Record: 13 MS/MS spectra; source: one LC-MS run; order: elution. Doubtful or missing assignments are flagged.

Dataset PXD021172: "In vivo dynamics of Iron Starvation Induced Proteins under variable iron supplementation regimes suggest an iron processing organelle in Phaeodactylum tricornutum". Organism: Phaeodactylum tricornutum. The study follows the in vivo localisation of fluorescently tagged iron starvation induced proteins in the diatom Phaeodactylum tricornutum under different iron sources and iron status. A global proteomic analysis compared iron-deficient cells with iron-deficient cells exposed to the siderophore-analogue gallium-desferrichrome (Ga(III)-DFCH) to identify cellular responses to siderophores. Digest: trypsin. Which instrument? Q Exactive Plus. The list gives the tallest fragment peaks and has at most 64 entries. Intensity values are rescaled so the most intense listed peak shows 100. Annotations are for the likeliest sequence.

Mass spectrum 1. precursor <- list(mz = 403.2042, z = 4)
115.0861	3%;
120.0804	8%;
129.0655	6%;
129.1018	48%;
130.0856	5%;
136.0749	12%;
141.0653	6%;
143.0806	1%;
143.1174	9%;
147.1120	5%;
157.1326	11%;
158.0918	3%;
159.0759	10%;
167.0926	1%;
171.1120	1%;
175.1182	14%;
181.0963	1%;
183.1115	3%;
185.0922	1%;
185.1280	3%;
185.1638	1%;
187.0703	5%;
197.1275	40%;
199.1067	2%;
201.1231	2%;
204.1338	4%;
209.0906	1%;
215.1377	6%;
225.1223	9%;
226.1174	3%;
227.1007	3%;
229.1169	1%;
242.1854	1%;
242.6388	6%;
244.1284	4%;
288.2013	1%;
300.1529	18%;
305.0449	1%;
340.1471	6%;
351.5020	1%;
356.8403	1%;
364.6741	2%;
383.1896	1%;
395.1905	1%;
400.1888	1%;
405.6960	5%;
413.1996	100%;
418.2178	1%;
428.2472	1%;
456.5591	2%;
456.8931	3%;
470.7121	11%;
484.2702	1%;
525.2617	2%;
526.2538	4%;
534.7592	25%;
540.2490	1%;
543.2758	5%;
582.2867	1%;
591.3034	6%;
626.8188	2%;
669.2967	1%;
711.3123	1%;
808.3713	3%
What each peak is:
ion	m/z
y1 +R	175.1182
y3 +RH(ox)	484.2702
y3++	242.6388
y4++ +D	300.1529
y5++ +E	364.6741
y6++ +P	413.1996
y7++ +D	470.7121
y8++ +K	534.7592
y8+++	356.8403
y9++ +I	591.3034
y10++ +A	626.8188
y10+++	418.2178
y11+++ +D	456.5591
y1-NH3	158.0918
y5-NH3	711.3123
y6-NH3	808.3713
y8-NH3++	526.2538
b2-H2O	225.1223
b3-H2O	340.1471
a2	215.1377
internal-AI-CO	157.1326
internal-DA-CO	159.0759
internal-AI	185.1280
internal-DA	187.0703
internal-PE-CO	199.1067
internal-LD-CO	201.1231
internal-PE-H2O	209.0906
internal-PE	227.1007
internal-LD	229.1169
internal-IK	242.1854
internal-KD	244.1284
internal-DAIK	428.2472
Peptide candidates:
1) ELDAIKDPEDRH(ox)R (favoured, 75%)

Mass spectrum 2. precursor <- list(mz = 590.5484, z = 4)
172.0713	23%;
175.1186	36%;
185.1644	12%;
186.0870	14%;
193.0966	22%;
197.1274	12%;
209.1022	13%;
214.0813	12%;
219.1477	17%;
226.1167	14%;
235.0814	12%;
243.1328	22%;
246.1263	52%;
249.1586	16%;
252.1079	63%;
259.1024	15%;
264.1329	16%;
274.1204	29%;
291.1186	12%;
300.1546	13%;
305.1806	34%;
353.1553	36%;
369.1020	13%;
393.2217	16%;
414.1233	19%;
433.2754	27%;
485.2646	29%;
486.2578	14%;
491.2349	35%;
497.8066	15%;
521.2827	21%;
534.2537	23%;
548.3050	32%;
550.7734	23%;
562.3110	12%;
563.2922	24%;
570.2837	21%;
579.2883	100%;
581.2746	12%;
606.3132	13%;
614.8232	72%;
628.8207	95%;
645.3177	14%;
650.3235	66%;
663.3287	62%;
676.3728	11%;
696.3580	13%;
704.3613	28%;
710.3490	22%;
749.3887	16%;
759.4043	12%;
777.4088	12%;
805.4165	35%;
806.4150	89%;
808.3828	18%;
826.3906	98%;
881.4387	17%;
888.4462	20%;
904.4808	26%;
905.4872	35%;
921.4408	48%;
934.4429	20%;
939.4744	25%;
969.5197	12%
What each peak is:
ion	m/z
y3 +GTK	305.1806
y4 +K	433.2754
y5 +D	548.3050
y6 +D	663.3287
y7 +Y	826.3906
y8 +L	939.4744
b2 +HN	252.1079
b3 +T	353.1553
b5 +PI	563.2922
b6 +I	676.3728
b9++ +THG	486.2578
b10++ +E	550.7734
b11++ +G	579.2883
b12++ +V	628.8207
b13++ +Y	710.3490
y6-H2O	645.3177
y7-H2O	808.3828
b2-NH3	235.0814
b7-H2O	759.4043
b11-H2O++	570.2837
Peptide candidates:
1) HNTPIITHGEGVYLYDDKGTK isolated at M+1 (secure, 99%)

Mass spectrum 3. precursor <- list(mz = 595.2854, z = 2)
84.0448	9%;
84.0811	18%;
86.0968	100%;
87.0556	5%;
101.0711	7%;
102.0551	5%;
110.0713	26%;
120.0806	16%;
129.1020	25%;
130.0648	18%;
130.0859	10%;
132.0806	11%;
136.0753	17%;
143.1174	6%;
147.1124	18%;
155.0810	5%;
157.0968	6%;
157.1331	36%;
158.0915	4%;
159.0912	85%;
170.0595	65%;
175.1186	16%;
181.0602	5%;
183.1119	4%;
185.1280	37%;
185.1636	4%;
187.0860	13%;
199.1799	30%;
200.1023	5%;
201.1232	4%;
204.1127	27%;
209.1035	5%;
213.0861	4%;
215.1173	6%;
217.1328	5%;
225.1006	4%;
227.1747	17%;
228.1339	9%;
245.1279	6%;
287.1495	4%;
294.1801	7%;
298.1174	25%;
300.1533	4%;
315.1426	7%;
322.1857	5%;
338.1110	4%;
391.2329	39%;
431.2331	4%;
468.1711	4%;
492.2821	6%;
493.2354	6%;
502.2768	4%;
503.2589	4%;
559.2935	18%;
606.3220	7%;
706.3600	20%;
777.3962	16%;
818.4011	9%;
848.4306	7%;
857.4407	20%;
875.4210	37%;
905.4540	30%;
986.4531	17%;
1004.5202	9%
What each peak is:
ion	m/z
y1 +K	147.1124
y2 +F	294.1801
y3 +P	391.2329
y4 +T	492.2821
y5 +N	606.3220
y7 +PD	818.4011
y8 +G	875.4210
b2 +WQ	315.1426
y1-H2O	129.1020
y1-NH3	130.0859
y9-NH3	986.4531
y9-H2O++	493.2354
b2-NH3	298.1174
a2	287.1495
Imm-Q-NH3	84.0448
Imm-K-NH3	84.0811
Imm-N	87.0556
Imm-Q	101.0711
Imm-F	120.0806
Imm-W	159.0912
Peptide candidates:
1) WQGPDNTPFK (secure, 99%)

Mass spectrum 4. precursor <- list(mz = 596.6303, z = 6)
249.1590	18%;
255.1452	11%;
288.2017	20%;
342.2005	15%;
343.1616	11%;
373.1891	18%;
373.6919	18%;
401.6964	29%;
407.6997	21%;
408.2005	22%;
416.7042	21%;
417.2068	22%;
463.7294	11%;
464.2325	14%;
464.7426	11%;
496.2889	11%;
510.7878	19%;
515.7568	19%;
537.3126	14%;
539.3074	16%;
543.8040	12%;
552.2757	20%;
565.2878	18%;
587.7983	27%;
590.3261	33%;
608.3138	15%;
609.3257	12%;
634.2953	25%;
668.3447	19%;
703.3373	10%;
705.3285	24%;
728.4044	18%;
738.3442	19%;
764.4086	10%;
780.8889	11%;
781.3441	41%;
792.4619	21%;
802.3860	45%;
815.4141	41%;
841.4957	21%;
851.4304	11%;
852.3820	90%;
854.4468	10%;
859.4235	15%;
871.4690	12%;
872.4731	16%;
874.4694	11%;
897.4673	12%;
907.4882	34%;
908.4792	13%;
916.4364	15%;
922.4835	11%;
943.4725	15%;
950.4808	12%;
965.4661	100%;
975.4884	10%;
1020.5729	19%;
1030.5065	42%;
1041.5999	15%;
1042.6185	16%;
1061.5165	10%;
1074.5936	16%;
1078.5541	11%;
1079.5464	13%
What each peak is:
ion	m/z
y2 +LR	288.2017
y4 +NH	539.3074
y5 +E	668.3447
y6 +F	815.4141
y7 +Q	943.4725
y8 +S	1030.5065
y8++	515.7568
y9++ +V	565.2878
b17++	950.4808
y7-NH3++	463.7294
y7-NH3++ 13C	464.2325
Peptide candidates:
1) VLVNEIAPRPHNTGHYTQDAC(cam)AVSQFENHLR isolated at M+1 (probable, 90%)

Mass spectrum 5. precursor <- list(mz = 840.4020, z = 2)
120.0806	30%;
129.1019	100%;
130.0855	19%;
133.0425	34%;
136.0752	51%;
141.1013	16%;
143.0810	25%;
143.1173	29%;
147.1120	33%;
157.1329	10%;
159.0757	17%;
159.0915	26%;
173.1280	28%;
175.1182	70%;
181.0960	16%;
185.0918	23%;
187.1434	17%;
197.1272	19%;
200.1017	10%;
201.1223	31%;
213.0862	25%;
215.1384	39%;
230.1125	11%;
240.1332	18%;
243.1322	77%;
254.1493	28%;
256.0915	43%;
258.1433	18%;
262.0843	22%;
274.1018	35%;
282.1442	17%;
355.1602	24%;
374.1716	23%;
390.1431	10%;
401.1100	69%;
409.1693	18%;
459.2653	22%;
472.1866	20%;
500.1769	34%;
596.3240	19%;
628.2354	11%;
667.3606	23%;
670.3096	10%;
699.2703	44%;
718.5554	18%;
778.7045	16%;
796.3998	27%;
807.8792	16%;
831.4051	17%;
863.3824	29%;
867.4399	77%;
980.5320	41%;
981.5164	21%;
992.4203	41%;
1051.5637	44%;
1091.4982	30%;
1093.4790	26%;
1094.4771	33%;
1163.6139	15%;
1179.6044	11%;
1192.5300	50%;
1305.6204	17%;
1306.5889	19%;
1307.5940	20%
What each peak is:
ion	m/z
y1 +R	175.1182
y7	863.3824
y8 +E	992.4203
y9 +V	1091.4982
y10 +T	1192.5300
y11 +L	1305.6204
b2 +LE	243.1322
b3 +M	374.1716
a2	215.1384
Peptide candidates:
1) LEMLTVESQEEQSR isolated at M+1 (secure, 99%)

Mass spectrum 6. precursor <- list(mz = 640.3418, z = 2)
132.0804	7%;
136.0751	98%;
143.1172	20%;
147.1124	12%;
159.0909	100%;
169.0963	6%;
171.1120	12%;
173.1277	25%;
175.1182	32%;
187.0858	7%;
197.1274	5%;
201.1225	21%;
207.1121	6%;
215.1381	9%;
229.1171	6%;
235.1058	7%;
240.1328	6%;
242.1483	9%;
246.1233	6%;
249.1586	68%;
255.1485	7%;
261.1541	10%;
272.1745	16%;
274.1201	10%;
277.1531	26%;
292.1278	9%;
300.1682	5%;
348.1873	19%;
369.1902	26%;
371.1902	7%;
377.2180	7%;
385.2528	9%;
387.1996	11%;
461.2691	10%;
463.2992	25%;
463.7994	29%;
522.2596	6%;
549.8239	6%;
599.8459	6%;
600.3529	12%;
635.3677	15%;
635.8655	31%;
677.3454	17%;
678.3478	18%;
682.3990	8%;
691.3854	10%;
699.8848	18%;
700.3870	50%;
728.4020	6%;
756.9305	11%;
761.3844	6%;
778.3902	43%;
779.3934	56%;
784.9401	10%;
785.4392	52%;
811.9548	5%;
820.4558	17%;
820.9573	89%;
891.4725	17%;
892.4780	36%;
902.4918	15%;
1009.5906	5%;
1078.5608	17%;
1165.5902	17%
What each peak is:
ion	m/z
y1 +K	147.1124
y2 +N	261.1541
y3 +S	348.1873
y4 +L	461.2691
y6 +SE	677.3454
y7 +T	778.3902
y8 +L	891.4725
b2 +LS	201.1225
b3 +W	387.1996
b3-H2O	369.1902
a2	173.1277
Imm-W	159.0909
y6 13C	678.3478
y7 13C	779.3934
y8 13C	892.4780
Peptide candidates:
1) LSWLTSELSNK isolated at M+2 (secure, 99%)

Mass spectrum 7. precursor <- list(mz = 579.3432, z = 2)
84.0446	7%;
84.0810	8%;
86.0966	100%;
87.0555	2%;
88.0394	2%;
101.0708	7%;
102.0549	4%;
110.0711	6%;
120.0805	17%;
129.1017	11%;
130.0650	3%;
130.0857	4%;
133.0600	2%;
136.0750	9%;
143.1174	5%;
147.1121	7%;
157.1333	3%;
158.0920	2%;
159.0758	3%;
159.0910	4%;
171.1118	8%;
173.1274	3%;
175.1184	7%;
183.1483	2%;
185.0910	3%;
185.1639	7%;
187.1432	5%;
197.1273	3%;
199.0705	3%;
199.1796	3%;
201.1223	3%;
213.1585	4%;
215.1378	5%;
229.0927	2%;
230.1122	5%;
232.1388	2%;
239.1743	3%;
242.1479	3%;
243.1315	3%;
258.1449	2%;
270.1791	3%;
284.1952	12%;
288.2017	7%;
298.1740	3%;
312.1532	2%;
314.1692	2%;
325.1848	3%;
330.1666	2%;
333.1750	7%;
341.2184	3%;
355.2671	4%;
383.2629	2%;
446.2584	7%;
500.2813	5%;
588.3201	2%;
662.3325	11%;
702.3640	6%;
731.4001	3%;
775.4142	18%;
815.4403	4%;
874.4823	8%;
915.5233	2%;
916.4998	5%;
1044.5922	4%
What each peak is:
ion	m/z
y1 +K	147.1121
y2 +E(cam)	333.1750
y3 +I	446.2584
y9	1044.5922
b2 +LS	201.1223
y1-H2O	129.1017
y1-NH3	130.0857
y5-NH3++	314.1692
a2	173.1274
Imm-K-NH3	84.0810
Imm-L/I	86.0966
Peptide candidates:
1) LSILSTPIE(cam)K (favoured, 75%)

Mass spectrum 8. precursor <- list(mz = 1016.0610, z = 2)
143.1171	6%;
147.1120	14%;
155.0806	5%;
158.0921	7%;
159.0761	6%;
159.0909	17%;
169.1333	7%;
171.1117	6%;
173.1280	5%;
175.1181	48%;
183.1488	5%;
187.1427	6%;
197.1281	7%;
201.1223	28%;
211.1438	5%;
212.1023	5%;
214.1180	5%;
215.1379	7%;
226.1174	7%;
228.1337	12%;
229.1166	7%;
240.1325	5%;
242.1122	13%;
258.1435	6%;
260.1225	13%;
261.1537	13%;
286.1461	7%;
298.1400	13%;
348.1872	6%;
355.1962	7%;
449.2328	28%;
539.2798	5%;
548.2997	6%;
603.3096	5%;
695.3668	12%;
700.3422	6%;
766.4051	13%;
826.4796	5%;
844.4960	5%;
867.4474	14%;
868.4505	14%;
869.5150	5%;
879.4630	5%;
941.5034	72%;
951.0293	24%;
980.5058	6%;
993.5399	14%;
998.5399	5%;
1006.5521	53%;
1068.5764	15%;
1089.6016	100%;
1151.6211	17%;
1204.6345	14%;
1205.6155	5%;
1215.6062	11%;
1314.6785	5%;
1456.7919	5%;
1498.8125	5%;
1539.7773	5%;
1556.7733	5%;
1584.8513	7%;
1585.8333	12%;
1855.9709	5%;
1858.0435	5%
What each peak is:
ion	m/z
y1 +R	175.1181
y7	879.4630
y9 +PI	1089.6016
y10 +D	1204.6345
y17++	951.0293
b2 +EV	229.1166
b8	826.4796
b9 +D	941.5034
b11 +PI	1151.6211
b14 +SLF	1498.8125
b17 +TQQ	1855.9709
y1-NH3	158.0921
y2-NH3	286.1461
y12-NH3	1456.7919
y14-NH3	1584.8513
b3-H2O	298.1400
b6-H2O	539.2798
a2	201.1223
prec-H2O++	1006.5521
internal-IG-CO	143.1171
internal-IG	171.1117
internal-PI-CO	183.1488
internal-PI	211.1438
internal-SIG-H2O	240.1325
internal-SIG	258.1435
internal-SLF	348.1872
Peptide candidates:
1) EVSIGAIRDPISLFTQQR isolated at M+1 (probable, 90%)

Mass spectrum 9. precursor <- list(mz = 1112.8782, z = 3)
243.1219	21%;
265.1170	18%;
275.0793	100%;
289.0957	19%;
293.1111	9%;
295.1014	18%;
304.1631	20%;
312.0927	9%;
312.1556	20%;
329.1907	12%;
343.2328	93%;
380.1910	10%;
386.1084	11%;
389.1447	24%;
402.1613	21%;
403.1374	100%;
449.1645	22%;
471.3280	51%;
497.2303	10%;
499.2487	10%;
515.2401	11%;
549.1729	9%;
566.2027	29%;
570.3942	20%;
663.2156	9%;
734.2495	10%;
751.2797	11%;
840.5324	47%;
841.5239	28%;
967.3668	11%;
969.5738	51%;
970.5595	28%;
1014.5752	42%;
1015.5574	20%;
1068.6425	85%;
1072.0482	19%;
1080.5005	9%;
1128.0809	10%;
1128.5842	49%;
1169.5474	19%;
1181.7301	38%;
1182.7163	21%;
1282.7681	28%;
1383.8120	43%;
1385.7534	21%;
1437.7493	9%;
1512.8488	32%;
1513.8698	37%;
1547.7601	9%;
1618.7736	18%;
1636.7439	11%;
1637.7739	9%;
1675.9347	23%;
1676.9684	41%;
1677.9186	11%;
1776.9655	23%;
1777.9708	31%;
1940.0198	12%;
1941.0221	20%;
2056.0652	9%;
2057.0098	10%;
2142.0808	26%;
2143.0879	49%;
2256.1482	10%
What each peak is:
ion	m/z
y3 +PVK	343.2328
y4 +K	471.3280
y5 +V	570.3942
y8 +GNV	840.5324
y9 +E	969.5738
y10 +V	1068.6425
y11 +I	1181.7301
y12 +T	1282.7681
y13 +T	1383.8120
y14 +E	1512.8488
y15 +Y	1675.9347
y16 +T	1776.9655
y17 +Y	1940.0198
y19 +SD	2142.0808
y20++ +I	1128.0809
b2 +NC(cam)	275.0793
b3 +Q	403.1374
b4 +Y	566.2027
b6 +NA	751.2797
b8 +DT	967.3668
b3-NH3	386.1084
b4-NH3	549.1729
b5-NH3	663.2156
b6-NH3	734.2495
internal-YT	265.1170
internal-C(cam)Q	289.0957
internal-YE	293.1111
internal-NADT	402.1613
y20++ 13C	1128.5842
y16 13C	1777.9708
y17 13C	1941.0221
y19 13C	2143.0879
Peptide candidates:
1) NC(cam)QYNADTIISDYTYETTIVEGNVVKPVK isolated at M+2 (secure, 99%)

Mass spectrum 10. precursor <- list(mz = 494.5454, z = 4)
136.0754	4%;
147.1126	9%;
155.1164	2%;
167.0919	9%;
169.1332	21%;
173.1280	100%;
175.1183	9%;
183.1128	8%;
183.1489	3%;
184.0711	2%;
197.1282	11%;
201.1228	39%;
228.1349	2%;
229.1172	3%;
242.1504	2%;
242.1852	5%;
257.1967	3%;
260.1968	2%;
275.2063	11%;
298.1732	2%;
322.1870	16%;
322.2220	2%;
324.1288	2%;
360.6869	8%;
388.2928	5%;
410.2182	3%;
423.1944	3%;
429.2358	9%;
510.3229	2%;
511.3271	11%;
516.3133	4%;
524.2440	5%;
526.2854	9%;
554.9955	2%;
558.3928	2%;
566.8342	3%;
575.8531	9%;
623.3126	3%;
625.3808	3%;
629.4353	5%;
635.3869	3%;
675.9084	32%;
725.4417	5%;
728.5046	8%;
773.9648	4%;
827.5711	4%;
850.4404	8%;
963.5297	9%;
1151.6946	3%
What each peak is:
ion	m/z
y1 +K	147.1126
y2 +K	275.2063
y3 +L	388.2928
y5 +GI	558.3928
y6 +A	629.4353
y7 +V	728.5046
y8 +V	827.5711
y9++ +H(cam)	511.3271
y10++ +E	575.8531
y11++ +V	625.3808
y12++ +T	675.9084
y13++ +V	725.4417
y14++ +P	773.9648
y14+++	516.3133
b2 +TV	201.1228
b4 +LD	429.2358
b5 +P	526.2854
y2-H2O	257.1967
y10-H2O++	566.8342
b2-H2O	183.1128
a2	173.1280
internal-PV-CO	169.1332
internal-PV	197.1282
internal-VAG	228.1349
internal-LD	229.1172
internal-AGI	242.1504
internal-LK	242.1852
internal-PVT	298.1732
internal-EH(cam)	324.1288
internal-VEH(cam)	423.1944
internal-TVEH(cam)	524.2440
Peptide candidates:
1) TVLDPVTVEH(cam)VVAGILKK (probable, 85%)

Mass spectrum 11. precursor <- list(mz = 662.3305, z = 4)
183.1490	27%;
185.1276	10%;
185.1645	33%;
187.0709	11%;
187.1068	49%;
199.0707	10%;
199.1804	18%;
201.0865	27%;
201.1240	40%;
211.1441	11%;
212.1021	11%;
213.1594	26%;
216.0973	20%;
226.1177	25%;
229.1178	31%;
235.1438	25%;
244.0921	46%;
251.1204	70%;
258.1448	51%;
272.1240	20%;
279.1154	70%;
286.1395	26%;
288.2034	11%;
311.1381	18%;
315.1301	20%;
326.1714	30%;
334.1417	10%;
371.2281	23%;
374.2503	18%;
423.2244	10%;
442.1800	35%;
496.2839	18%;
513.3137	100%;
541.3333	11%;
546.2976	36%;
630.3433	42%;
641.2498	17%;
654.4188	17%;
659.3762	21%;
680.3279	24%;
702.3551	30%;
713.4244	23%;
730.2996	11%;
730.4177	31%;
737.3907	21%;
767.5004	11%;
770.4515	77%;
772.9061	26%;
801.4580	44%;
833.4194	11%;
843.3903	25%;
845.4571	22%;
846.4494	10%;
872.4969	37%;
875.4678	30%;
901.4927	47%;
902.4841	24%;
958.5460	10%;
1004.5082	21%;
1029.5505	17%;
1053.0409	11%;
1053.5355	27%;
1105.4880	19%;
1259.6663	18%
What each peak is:
ion	m/z
y3 +AKR	374.2503
y5 +GD	546.2976
y6 +I	659.3762
y7 +A	730.4177
y8 +A	801.4580
y9 +A	872.4969
y18++	1004.5082
y19++ +P	1053.0409
y19+++	702.3551
b2 +MF	279.1154
b3 +Y	442.1800
y15-NH3++	833.4194
a2	251.1204
internal-GDA	244.0921
internal-IGD	286.1395
internal-PEV	326.1714
internal-VPPE	423.2244
internal-PPEVQE	680.3279
y19++ 13C	1053.5355
Peptide candidates:
1) MFYVPPEVQEYFDKAAAIGDAKR isolated at M+1 (probable, 85%)

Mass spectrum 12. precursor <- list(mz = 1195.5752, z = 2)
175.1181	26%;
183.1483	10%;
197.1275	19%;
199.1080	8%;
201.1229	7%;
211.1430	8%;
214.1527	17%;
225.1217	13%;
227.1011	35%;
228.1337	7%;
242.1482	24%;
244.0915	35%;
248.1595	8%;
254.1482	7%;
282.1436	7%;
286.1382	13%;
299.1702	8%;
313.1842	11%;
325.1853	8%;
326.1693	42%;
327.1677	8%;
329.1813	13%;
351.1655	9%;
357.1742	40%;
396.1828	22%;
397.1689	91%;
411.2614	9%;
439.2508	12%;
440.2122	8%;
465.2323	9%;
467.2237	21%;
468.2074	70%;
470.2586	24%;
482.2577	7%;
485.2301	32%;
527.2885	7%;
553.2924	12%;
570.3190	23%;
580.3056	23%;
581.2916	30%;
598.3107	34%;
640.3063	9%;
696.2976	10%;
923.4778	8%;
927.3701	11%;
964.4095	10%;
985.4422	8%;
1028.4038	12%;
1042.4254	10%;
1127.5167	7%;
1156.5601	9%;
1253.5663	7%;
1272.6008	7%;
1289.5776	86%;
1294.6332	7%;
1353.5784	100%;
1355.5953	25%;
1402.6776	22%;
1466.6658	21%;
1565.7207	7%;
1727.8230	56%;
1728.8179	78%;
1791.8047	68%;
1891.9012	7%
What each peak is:
ion	m/z
y2 +TK	248.1595
y5 +M(ox)WD	696.2976
y7 +AC(cam)	927.3701
y8 +T	1028.4038
y11 +PEV	1353.5784
y12 +I	1466.6658
y13 +V	1565.7207
y15 +PE	1791.8047
b2 +QL	242.1482
b3 +G	299.1702
b5 +DA	485.2301
b6 +L	598.3107
b9 +PEV	923.4778
y8-CH4SO	964.4095
y11-CH4SO	1289.5776
y15-CH4SO	1727.8230
b2-NH3	225.1217
b3-NH3	282.1436
b4-H2O	396.1828
b4-NH3	397.1689
b5-H2O	467.2237
b5-NH3	468.2074
b6-H2O	580.3056
b6-NH3	581.2916
a2	214.1527
a6	570.3190
internal-LP-CO	183.1483
internal-PE-CO	199.1080
internal-VT	201.1229
internal-LP	211.1430
internal-PE	227.1011
internal-GDA	244.0915
internal-LGD	286.1382
internal-PEV	326.1693
internal-LGDA	357.1742
internal-LPEV	439.2508
y15-CH4SO 13C	1728.8179
Peptide candidates:
1) QLGDALPEVIPEVTAC(cam)M(ox)WDTK isolated at M+1 (probable, 90%)
2) QLGDALPEVIPEVTAC(cam)MW(ox)DTK isolated at M+1 (outside chance, 10%)
The peaks do not settle the modification site.

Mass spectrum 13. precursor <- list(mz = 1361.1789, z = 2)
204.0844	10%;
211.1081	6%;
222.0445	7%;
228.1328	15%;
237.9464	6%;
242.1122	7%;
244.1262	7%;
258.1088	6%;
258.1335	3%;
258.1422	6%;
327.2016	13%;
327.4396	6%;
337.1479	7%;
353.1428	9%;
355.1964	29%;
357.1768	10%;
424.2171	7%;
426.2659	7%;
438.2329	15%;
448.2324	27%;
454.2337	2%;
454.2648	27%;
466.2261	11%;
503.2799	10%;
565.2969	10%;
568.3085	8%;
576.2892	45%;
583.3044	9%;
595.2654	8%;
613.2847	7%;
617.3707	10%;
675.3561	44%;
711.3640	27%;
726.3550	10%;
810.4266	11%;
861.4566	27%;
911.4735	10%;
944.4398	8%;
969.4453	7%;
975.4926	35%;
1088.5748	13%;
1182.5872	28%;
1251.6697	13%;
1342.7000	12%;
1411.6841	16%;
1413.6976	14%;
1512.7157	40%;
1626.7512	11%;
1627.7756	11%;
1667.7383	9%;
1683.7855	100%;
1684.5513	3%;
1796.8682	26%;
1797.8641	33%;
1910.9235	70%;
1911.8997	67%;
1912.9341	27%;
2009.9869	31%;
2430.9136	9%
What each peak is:
ion	m/z
y3 +C(cam)LR	448.2324
y4 +Q	576.2892
y5 +V	675.3561
y7 +SV	861.4566
y8 +N	975.4926
y9 +L	1088.5748
y10 +Y	1251.6697
y11 +C(cam)	1411.6841
y12 +T	1512.7157
y13 +N	1626.7512
y14 +G	1683.7855
y15 +L	1796.8682
y16 +N	1910.9235
y17 +V	2009.9869
y21++	1182.5872
b2 +VQ	228.1328
b3 +E	357.1768
b4 +P	454.2337
b7 +SGL	711.3640
b8 +V	810.4266
b2-NH3	211.1081
internal-PSG	242.1122
internal-QE	258.1088
internal-SGL	258.1422
internal-LVN	327.2016
internal-PSGL	355.1964
internal-PSGLV	454.2648
internal-PSGLVN	568.3085
y15 13C	1797.8641
Peptide candidates:
1) VQEPSGLVNLGNTC(cam)YLNSVVQC(cam)LR isolated at M+1 (secure, 99%)